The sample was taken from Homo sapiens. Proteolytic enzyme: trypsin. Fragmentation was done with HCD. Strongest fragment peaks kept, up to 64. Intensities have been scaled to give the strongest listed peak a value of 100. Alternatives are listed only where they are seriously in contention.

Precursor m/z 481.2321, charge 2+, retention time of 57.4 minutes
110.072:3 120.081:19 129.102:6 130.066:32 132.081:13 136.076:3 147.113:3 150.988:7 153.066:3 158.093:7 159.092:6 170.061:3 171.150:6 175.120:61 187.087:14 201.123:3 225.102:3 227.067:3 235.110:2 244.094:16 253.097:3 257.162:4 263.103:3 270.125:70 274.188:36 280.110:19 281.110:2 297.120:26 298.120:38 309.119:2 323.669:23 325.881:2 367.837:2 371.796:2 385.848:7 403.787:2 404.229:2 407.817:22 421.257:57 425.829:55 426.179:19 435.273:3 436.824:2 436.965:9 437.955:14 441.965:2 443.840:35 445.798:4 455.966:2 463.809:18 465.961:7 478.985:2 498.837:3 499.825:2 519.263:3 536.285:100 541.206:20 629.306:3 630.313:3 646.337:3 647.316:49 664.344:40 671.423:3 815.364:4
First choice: [-17.0265]-QWQDFVR
Assignment confidence: secure, 99%
Other contenders: none
Formula: C45H60N12O12
Monoisotopic mass: 960.4454 Da
Error: +4.4 ppm
Matched intensity: 64%
Bond coverage: 5 of 6
Protein match: Nucleoredoxin (NXN, Q6DKJ4)
Taxon: Homo sapiens
Residues whose order the peaks leave open: Q1-W2
Marked peaks: 175.120 = y1, 274.188 = y2, 421.257 = y3, 536.285 = y4, 664.344 = y5, 298.120 = b2, 426.179 = b3, 541.206 = b4, 158.093 = y1-NH3, 257.162 = y2-NH3, 404.229 = y3-NH3, 519.263 = y4-NH3, 646.337 = y5-H2O, 647.316 = y5-NH3, 323.669 = y5-H2O++, 280.110 = b2-H2O, 270.125 = a2, 235.110 = int DF-CO, 244.094 = int QD, 263.103 = int DF, 120.081 = imm(F), 159.092 = imm(W)